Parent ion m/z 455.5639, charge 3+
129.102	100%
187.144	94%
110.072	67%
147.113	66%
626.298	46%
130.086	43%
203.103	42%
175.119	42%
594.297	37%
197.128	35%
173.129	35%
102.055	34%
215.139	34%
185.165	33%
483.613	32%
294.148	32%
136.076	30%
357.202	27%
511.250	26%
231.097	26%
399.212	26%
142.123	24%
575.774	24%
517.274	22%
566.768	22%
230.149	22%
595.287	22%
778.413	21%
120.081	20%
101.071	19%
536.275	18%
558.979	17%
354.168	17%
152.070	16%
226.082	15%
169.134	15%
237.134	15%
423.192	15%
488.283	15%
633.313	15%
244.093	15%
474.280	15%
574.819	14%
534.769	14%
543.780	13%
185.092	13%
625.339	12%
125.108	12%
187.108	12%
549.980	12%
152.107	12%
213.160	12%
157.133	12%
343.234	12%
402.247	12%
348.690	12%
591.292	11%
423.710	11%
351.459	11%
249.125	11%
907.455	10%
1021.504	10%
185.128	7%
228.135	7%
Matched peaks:
E immonium: 102.055
y1-H2O: 129.102
y1-NH3: 130.086
y1: 147.113
a2: 187.144
b2-H2O: 197.128
b2: 215.139
y2-CH4SO: 230.149
y2: 294.148
y3: 423.192
y8 2+: 511.250
y4: 536.275
y9-H2O 2+: 566.768
y9 2+: 575.774
y10-CH4SO 2+: 594.297
y10 2+: 626.298
y6: 778.413
y7: 907.455
y8: 1021.504
Ranking:
  LTENENKLEM[Oxidation]K | 0.99
Molecular formula: C56H97N15O22S; Theoretical neutral mass: 1363.6653 Da; Precursor error: +3.3 ppm; Matched intensity: 45%; Cleavages seen: 9 of 10; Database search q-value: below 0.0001; Organism: Homo sapiens; Precursor neutral mass: 1363.670 Da; Order not fixed by the main ion series: N6-K7

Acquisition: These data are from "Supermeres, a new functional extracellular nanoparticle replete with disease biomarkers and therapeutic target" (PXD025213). This sample is of Homo sapiens origin. Peptides were generated by digestion with trypsin. Fragmentation was carried out by HCD, with Q Exactive Plus as the instrument.